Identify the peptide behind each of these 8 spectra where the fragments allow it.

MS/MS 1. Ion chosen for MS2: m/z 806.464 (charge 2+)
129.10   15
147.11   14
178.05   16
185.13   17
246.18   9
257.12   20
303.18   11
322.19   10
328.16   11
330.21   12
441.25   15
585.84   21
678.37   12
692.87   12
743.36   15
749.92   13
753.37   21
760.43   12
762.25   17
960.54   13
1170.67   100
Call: IAAGQPLSIKQEEVK picked at isotope +1
Probability: 0.99
PTMs: none | Bonds covered: 6 of 14
Assignments: 129.10 y1-H2O; 147.11 y1; 185.13 b2; 246.18 y2; 257.12 internal AGQ; 328.16 internal AAGQ; 441.25 b5; 585.84 y10 2+; 678.37 y12 2+; 960.54 y8; 1170.67 y10

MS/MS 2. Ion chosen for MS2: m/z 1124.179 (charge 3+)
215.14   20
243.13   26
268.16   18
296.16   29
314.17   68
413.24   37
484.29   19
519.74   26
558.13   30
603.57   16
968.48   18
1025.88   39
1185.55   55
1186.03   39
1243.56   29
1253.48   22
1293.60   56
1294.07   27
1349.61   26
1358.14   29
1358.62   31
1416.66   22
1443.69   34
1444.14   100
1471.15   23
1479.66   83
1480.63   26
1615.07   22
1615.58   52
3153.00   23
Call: ELAVAGDETDGYDVN(deam)VDSNAGKDENETTTLAR
Probability: 0.20
Competing matches: ELAVAGDETDGYDVNVDSNAGKDEN(deam)ETTTLAR [0.15]; ELAVAGDETDGYDVNVDSN(deam)AGKDENETTTLAR [0.15]; another sequence or form [0.50]
Assignments, taking the likeliest candidate: 215.14 a2; 243.13 b2; 296.16 b3-H2O; 314.17 b3; 413.24 b4; 484.29 b5; 1185.55 y22 2+; 1293.60 y24 2+; 1349.61 y25-NH3 2+; 1358.14 y25 2+; 1444.14 y27 2+; 1471.15 y28-NH3 2+; 1479.66 y28 2+

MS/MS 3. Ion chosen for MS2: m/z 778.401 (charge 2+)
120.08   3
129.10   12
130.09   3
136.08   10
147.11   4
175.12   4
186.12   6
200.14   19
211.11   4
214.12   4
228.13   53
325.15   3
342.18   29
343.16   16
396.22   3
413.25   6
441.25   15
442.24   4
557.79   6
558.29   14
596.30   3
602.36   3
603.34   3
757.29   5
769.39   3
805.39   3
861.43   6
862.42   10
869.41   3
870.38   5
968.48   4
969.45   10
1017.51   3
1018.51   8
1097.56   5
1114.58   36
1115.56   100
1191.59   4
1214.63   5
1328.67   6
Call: NLNVPGVGSDQ(deam)DLVK
Probability: 0.90
PTMs: deamidation on Q11 | Bonds covered: 7 of 14
Assignments: 129.10 y1-H2O; 130.09 y1-NH3; 147.11 y1; 186.12 internal NV-CO; 200.14 a2; 211.11 b2-NH3; 214.12 internal NV; 228.13 b2; 325.15 b3-NH3; 342.18 b3; 413.25 a4; 441.25 b4; 558.29 y11 2+; 603.34 y5; 769.39 precursor-H2O 2+; 862.42 y8; 1018.51 y10; 1097.56 y11-H2O; 1115.56 y11; 1214.63 y12; 1328.67 y13

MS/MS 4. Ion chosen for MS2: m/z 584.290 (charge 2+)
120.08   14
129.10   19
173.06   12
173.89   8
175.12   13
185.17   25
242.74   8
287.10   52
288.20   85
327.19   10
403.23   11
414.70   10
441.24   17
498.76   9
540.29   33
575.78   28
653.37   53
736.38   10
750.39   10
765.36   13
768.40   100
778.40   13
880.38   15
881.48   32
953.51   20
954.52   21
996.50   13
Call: N(deam)GNIDLHDLR
Probability: 0.60
Competing matches: NGN(deam)IDLHDLR [0.40]
Assignments, taking the likeliest candidate: 173.06 b2; 175.12 y1; 287.10 b3; 288.20 y2; 327.19 y5 2+; 403.23 y3; 441.24 y7 2+; 540.29 y4; 575.78 precursor-NH3 2+; 653.37 y5; 750.39 y6-H2O; 765.36 b7; 768.40 y6; 880.38 b8; 881.48 y7

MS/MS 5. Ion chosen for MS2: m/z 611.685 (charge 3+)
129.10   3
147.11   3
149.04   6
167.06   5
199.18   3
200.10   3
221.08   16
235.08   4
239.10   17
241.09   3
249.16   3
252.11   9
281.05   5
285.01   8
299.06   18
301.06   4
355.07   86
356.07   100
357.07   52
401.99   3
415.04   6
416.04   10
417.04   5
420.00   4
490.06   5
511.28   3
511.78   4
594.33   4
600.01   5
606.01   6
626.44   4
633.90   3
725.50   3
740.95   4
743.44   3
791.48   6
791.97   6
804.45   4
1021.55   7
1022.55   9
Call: NHTVDIQDK(cam)VLRPLK
Probability: 0.30
Competing matches: NHTVDIQD(cam)KVLRPLK [0.05]; another sequence or form [0.65]
Assignments, taking the likeliest candidate: 129.10 y1-H2O; 147.11 y1; 235.08 b2-NH3; 252.11 b2; 606.01 precursor-NH3 3+; 626.44 y5; 633.90 y10 2+; 725.50 y6; 740.95 y12 2+; 791.48 y13 2+

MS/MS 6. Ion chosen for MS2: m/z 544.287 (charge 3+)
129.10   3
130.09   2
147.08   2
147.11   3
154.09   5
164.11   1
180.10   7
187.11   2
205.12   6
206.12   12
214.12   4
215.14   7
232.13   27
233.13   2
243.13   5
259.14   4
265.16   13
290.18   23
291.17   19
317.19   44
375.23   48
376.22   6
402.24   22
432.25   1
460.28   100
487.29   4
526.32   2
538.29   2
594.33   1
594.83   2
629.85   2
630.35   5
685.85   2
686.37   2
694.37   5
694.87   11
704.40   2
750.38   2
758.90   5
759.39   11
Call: IEEALGDRAPFN(deam)GLK
Probability: 0.85
Competing matches: another sequence or form [0.15]
PTMs: deamidation on N12 | Bonds covered: 7 of 14
Assignments: 129.10 y1-H2O; 130.09 y1-NH3; 147.11 y1; 215.14 a2; 243.13 b2; 432.25 y4; 538.29 y10 2+; 594.83 y11 2+; 630.35 y12 2+; 685.85 y13-H2O 2+; 694.87 y13 2+; 750.38 y14-H2O 2+; 759.39 y14 2+

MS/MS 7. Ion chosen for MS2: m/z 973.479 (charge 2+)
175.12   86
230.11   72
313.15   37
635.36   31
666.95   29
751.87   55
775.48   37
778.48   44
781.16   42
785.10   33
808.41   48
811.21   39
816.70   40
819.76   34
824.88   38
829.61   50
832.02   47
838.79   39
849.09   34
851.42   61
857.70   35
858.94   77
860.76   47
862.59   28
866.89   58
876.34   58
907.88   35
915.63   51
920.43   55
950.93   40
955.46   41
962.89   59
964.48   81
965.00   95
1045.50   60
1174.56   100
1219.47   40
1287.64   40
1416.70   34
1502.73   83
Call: TQTLSQLEH(cam)SEAFIER
Probability: 0.75
Competing matches: another sequence or form [0.25]
Assignments: 175.12 y1; 230.11 b2; 313.15 b3-H2O; 635.36 y5; 751.87 y12 2+; 808.41 y13 2+; 851.42 y7; 858.94 y14 2+; 964.48 precursor-H2O 2+; 1045.50 y8; 1174.56 y9; 1287.64 y10; 1502.73 y12

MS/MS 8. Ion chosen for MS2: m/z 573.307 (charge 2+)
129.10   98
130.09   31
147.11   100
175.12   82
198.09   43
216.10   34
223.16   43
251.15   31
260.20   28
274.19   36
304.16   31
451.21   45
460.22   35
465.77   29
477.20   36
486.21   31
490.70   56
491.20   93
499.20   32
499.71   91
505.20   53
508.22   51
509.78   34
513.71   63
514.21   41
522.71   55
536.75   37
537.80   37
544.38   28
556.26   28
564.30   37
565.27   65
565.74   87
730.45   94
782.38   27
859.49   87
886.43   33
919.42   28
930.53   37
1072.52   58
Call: AGSAEADK(cam)VIK
Probability: 0.40
Competing matches: another sequence or form [0.60]
Assignments: 129.10 y1-H2O; 130.09 y1-NH3; 147.11 y1; 198.09 b3-H2O; 216.10 b3; 260.20 y2; 465.77 y8 2+; 537.80 y10 2+; 544.38 y4; 564.30 precursor-H2O 2+; 730.45 y6; 859.49 y7; 886.43 b9; 930.53 y8

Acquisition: Protease: trypsin. Instrument used: LTQ Orbitrap Elite. Fragmentation used: HCD.